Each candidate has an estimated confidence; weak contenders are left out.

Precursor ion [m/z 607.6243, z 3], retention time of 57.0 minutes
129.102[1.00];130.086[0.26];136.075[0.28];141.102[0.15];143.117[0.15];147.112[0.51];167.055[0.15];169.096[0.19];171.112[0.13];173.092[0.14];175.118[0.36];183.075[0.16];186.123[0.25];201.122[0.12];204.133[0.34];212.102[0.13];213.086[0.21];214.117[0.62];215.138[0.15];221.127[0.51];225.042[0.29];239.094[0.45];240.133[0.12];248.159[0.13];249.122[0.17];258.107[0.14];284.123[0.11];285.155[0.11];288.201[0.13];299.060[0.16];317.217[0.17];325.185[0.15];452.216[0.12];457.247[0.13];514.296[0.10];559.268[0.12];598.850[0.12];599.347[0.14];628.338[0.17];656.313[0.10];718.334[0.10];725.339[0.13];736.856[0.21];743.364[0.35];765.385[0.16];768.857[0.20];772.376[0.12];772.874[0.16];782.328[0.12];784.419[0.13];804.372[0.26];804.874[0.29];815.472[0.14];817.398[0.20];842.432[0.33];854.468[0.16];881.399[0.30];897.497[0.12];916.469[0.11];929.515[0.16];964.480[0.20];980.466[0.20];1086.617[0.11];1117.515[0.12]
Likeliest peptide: GGVASGFQHVVTNDM[Oxidation]SAK
Chance of being right: 99%
Chemical formula: C76H121N23O27S
Cleavages seen: 10 of 17
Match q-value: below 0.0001
From protein: Scinderin like b (scinlb, A0A671XT38)
Species: Sparus aurata
Neutral mass: 1819.851 Da
What each peak is: 129.10 y1-18, 214.12 b3, 147.11 y1, 881.40 y8, 804.87 y15^2+ iso1, 130.09 y1-17, 804.37 y15^2+, 186.12 a3, 736.86 y14-64^2+, 817.40 y8-64, 980.47 y9, 768.86 y14^2+, 772.87 y15-64^2+ iso1, 725.34 y13^2+, 782.33 y7, 559.27 y10^2+, 772.38 y15-64^2+, 1117.52 y10, 201.12 y2-17, 452.22 y4, 285.16 b4, 916.47 y9-64, 284.12 y5^2+, 718.33 y7-64

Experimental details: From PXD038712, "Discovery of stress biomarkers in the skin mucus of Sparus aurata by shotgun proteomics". Biological source: Sparus aurata. The protease here was trypsin. The data come from Q Exactive.